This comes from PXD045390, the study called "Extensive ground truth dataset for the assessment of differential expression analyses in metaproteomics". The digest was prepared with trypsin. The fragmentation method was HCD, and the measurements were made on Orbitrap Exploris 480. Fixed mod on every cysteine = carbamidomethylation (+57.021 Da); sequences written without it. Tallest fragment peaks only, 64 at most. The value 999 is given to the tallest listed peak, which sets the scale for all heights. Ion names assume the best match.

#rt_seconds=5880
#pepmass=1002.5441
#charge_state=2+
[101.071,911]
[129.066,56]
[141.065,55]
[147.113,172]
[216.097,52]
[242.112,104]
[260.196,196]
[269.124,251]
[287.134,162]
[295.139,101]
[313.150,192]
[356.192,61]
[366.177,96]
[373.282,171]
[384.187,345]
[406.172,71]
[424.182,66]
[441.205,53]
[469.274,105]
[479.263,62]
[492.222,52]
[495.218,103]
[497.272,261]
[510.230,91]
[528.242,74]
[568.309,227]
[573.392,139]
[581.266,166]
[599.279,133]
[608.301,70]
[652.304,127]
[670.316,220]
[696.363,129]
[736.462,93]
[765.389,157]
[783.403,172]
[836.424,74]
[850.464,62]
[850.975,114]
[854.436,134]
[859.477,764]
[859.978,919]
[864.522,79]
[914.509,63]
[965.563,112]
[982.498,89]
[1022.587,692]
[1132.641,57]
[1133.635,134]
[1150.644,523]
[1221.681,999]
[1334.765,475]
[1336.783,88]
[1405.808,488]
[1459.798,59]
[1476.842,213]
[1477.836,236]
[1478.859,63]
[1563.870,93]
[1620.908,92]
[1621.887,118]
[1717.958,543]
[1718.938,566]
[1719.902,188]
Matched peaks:
101.071: imm. Q
141.065: b2-H2O+
147.113: y1+
216.097: internal SQ
242.112: internal PGS
260.196: y2+
269.124: b3-H2O+
287.134: b3+
295.139: internal SQP-H2O
313.150: internal SQP
356.192: a4+
366.177: b4-H2O+
373.282: y3+
384.187: b4+
424.182: b5-NH3+
441.205: b5+
497.272: internal PGSAAL
510.230: b6-H2O+
528.242: b6+
573.392: y5+
581.266: b7-H2O+
599.279: b7+
652.304: b8-H2O+
670.316: b8+
736.462: y6+
765.389: b9-H2O+
783.403: b9+
836.424: b10-H2O+
850.464: y17-H2O++
850.975: y17-NH3++
854.436: b10+
859.477: y17++
859.978: y17++ iso1
864.522: y7+
914.509: y18-H2O++
965.563: y8+
982.498: b11+
1022.587: y9+
1132.641: y10-H2O+
1133.635: y10-NH3+
1150.644: y10+
1221.681: y11+
1334.765: y12+
1405.808: y13+
1459.798: y14-NH3+
1476.842: y14+
1477.836: y14+ iso1
1563.870: y15+
1620.908: y16+
1717.958: y17+
Interpretation: ASQPGSAALAQGTQYSLLLK 99%
Bonds covered: 16 of 19; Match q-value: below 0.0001; Protein's organism: Rhizobium leguminosarum; Neutral mass: 2003.074 Da; Stretches of unproven order: A1-Q3, S16-L17